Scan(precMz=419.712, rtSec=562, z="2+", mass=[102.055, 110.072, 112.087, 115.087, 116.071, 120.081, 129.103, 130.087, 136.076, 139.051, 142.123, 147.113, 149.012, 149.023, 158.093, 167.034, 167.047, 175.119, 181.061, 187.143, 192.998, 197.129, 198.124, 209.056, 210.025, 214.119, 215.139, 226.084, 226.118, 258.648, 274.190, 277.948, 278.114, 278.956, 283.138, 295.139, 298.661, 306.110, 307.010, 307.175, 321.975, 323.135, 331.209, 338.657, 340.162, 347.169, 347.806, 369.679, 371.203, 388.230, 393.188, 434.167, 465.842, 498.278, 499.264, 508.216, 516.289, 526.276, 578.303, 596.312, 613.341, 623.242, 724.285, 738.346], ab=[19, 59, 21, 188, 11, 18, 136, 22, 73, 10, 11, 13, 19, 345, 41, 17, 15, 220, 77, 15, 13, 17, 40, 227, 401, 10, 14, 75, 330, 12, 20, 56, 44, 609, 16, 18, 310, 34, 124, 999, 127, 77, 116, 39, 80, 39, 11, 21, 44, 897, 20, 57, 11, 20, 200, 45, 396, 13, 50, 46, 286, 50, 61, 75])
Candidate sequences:
  [Gln->pyro-Glu]-QNPQGGVR (confident, 99%)
PTMs: cyclisation to pyroglutamate on the N-terminus; Molecular formula: C34H55N13O12; Explained intensity: 62%; From protein: Acrosin (ACR, P10323); Organism: Homo sapiens; Precursor neutral mass: 837.409 Da; Residues whose order the peaks leave open: Q1-N2
Fragment matches: 112.087 immonium R-NH3 | 158.093 y1-NH3 | 175.119 y1 | 198.124 int. PQ-CO | 209.056 b2-NH3 | 214.119 int. GGV | 226.084 b2 | 226.118 int. PQ | 258.648 y5^2 | 274.190 y2 | 283.138 int. PQG | 295.139 a3 | 298.661 y6-NH3^2 | 306.110 b3-NH3 | 307.175 y6^2 | 323.135 b3 | 331.209 y3 | 340.162 int. NPQ | 371.203 y4-NH3 | 388.230 y4 | 434.167 b4-NH3 | 499.264 y5-NH3 | 508.216 b5 | 516.289 y5 | 596.312 y6-NH3 | 613.341 y6

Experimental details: The sample was prepared from Homo sapiens. Sample details: material: ejaculated spermatozoa. The peptides come from proteins digested with trypsin. Fragmentation | HCD.